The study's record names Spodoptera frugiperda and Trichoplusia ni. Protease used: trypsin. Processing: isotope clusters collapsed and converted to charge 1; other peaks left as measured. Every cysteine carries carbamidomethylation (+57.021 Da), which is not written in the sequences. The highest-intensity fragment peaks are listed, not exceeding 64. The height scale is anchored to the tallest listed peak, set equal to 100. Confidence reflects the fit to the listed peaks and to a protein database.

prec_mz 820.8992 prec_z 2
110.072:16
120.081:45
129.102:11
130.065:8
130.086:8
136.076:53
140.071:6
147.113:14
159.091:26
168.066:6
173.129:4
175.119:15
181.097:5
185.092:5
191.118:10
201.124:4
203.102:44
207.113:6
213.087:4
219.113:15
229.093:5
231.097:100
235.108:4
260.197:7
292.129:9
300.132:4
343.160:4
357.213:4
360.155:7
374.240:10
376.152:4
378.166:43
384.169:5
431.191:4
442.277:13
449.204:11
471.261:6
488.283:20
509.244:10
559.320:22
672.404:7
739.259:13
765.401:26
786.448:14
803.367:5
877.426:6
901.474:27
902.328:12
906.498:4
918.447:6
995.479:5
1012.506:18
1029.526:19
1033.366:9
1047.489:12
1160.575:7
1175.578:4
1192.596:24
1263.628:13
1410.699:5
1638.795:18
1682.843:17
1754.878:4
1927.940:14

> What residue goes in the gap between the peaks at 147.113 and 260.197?
The spacing of 113.084 matches leucine or isoleucine (L/I), whose residue mass is 113.084.

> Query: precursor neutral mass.
It comes to 1639.784 Da, via (m/z − 1.00728) × 2.

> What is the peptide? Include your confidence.
TEFAYQDNLANNLK
Probability: 99%

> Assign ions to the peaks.
b(2) at 231.097 | Y immonium at 136.076 | F immonium at 120.081 | a(2) at 203.102 | b(3) at 378.166 | y(8) at 901.474 | y(10) at 1192.596 | y(5) at 559.320 | y(4) at 488.283 | y(9) at 1029.526 | y(9)-17 at 1012.506 | internal FA at 219.113 | y(1) at 147.113 | y(7) at 786.448 | y(11) at 1263.628 | y(1)-18 at 129.102 | b(4) at 449.204 | internal FA-28 at 191.118 | y(3) at 374.240 | internal YQ at 292.129 | y(1)-17 at 130.086 | y(6) at 672.404 | b(3)-18 at 360.155 | y(2) at 260.197 | y(4)-17 at 471.261 | internal AY-28 at 207.113 | internal NN at 229.093 | y(12) at 1410.699 | b(4)-18 at 431.191 | y(10)-17 at 1175.578 | internal DNL at 343.160 | internal AY at 235.108 | y(3)-17 at 357.213 | b(2)-18 at 213.087 | internal ANN at 300.132

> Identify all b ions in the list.
b2, b3 and b4.